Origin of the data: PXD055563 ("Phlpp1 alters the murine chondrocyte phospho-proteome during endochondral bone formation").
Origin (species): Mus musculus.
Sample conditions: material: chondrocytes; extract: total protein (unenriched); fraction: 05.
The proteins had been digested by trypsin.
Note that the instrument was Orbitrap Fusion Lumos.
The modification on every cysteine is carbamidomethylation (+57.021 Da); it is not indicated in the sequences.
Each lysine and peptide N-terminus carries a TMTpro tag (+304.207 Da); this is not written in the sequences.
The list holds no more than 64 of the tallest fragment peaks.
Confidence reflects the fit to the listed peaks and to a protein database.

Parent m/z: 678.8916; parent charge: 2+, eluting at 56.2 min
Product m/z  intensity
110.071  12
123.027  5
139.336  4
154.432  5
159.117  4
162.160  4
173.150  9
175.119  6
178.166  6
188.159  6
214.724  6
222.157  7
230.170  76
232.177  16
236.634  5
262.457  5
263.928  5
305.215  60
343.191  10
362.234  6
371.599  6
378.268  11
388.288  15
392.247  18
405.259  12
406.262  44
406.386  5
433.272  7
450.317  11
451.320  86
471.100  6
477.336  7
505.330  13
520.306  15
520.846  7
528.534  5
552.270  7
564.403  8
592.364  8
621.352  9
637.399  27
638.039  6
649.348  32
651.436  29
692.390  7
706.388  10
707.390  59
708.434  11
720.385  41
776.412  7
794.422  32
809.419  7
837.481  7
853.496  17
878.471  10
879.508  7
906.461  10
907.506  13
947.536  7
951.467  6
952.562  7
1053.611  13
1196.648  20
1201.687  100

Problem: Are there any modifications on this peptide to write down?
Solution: No modifications to list.

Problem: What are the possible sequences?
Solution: GADTAWK
Probability: 0.95

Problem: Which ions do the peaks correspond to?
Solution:
* 305.215 = whole tag
* 362.234 = b1
* 433.272 = b2
* 451.320 = y1
* 520.306 = a3
* 621.352 = a4
* 637.399 = y2
* 649.348 = b4
* 692.390 = a5
* 708.434 = y3
* 720.385 = b5
* 878.471 = a6
* 906.461 = b6
Likely interfering peptide: TVSDSIK (2+), giving b2 505.330, y2 564.403, b3 592.364, y3 651.436, b4 707.390, b5 794.422, y5 853.496, b6 907.506, y6 952.562